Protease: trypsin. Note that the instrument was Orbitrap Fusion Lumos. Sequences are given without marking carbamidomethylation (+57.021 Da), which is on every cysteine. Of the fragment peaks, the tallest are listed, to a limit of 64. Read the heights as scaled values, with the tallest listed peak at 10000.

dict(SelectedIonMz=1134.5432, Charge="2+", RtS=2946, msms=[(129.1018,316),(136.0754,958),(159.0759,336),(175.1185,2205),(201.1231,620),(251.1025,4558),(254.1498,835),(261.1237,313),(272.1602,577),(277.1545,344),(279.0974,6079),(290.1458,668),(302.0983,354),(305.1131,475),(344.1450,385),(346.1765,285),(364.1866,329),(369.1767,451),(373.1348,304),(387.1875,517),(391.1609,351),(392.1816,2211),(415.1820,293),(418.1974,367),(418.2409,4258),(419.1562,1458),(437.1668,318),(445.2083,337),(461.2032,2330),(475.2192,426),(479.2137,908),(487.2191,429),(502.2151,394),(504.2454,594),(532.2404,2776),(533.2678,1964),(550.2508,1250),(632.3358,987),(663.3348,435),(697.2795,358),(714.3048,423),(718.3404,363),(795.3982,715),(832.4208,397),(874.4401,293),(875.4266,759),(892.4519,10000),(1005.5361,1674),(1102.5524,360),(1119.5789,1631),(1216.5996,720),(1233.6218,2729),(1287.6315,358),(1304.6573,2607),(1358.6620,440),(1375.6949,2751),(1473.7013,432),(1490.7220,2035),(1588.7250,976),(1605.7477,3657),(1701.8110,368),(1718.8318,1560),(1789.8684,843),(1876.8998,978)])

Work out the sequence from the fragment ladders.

Precursor: m/z 1134.5432; charge: 2+; neutral mass: 2267.072 Da.

For the y series, read from the C-terminus and start from water plus a proton (19.018):
y1 175.1185: +156.1007 = R
y2 290.1458: +115.0273 = D
y3 418.2409: +128.0951 = K
y4 533.2678: +115.0269 = D
y5 632.3358: +99.0680 = V
y6 795.3982: +163.0624 = Y
y7 892.4519: +97.0537 = P
y8 1005.5361: +113.0842 = L/I
y9 1119.5789: +114.0428 = N
y10 1233.6218: +114.0429 = N
y11 1304.6573: +71.0355 = A
y12 1375.6949: +71.0376 = A
y13 1490.7220: +115.0271 = D
y14 1605.7477: +115.0257 = D
y15 1718.8318: +113.0841 = L/I
y16 1789.8684: +71.0366 = A
y17 1876.8998: +87.0314 = S
Last y ion to MH+: 391.18 = residues not identified by this step

The b ladder begins at 1.007 (a proton) and is read from the N-terminus:
b2 279.0974: +278.0901 = possibly D + Y, or F + M, or M + M(+15.99) (order not shown)
b3 392.1816: +113.0842 = L/I
b4 479.2137: +87.0321 = S
b5 550.2508: +71.0371 = A
b6 663.3348: +113.0840 = L/I

Result: {278.0901}LSALDDAANNLPYVDKDR, incomplete where a mass is shown. Read L as L or I.

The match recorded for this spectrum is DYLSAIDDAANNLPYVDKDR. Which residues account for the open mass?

278.0901 Da is DY, whose residues add up to 278.090.
The whole peptide comes to 2267.071 Da, against 2267.072 measured.

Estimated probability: 0.99
Explained peaks: 136.0754 is immonium Y, 159.0759 is internal SA, 175.1185 is y1, 201.1231 is internal LS, 251.1025 is a2, 254.1498 is internal LSA-H2O, 261.1237 is internal PY, 272.1602 is internal LSA, 277.1545 is internal YL, 279.0974 is b2, 290.1458 is y2, 302.0983 is internal DDA, 344.1450 is internal IDD, 364.1866 is a3, 373.1348 is internal DDAA, 387.1875 is internal SAID, 392.1816 is b3, 415.1820 is internal AIDD, 418.2409 is y3, 461.2032 is b4-H2O, 475.2192 is internal PYVD, 479.2137 is b4, 532.2404 is b5-H2O, 533.2678 is y4, 550.2508 is b5, 632.3358 is y5, 663.3348 is b6, 718.3404 is internal PYVDKD, 795.3982 is y6, 874.4401 is y7-H2O, 875.4266 is y7-NH3, 892.4519 is y7, 1005.5361 is y8, 1102.5524 is y9-NH3, 1119.5789 is y9, 1216.5996 is y10-NH3, 1233.6218 is y10, 1287.6315 is y11-NH3, 1304.6573 is y11, 1358.6620 is y12-NH3, 1375.6949 is y12, 1490.7220 is y13, 1588.7250 is y14-NH3, 1605.7477 is y14, 1701.8110 is y15-NH3, 1718.8318 is y15, 1789.8684 is y16, 1876.8998 is y17